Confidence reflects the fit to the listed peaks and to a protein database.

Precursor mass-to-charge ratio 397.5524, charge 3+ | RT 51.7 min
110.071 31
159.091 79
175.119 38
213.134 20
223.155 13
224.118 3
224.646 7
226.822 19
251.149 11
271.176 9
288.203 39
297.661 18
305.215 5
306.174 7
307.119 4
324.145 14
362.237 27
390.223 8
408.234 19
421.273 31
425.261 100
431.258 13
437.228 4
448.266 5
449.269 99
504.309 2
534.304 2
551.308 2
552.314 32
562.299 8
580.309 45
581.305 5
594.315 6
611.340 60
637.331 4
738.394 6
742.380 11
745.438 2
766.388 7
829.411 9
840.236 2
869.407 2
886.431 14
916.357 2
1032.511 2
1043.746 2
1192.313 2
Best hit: [+304.2071]-GSMWHIR
Match confidence: 0.99
Theoretical neutral mass: 1189.6351 Da | Precursor error: +0.2 ppm | Intensity explained: 90% | Measured neutral mass: 1189.635 Da
Peaks accounted for: 110.071: H immonium, 159.091: W immonium, 175.119: y1, 213.134: y3^2, 223.155: int(HI-CO), 251.149: int(HI), 271.176: y2-NH3, 288.203: y2, 297.661: y4-NH3^2, 305.215: intact tag, 306.174: y4^2, 324.145: int(WH), 362.237: b1, 408.234: y3-NH3, 421.273: a2, 425.261: y3, 431.258: b2-H2O, 437.228: int(WHI), 449.269: b2, 552.314: a3, 562.299: b3-H2O, 580.309: b3, 594.315: y4-NH3, 611.340: y4, 738.394: a4, 742.380: y5, 766.388: b4, 829.411: y6

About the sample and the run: Proteolysis was carried out with trypsin. The instrument used was Orbitrap Fusion Lumos.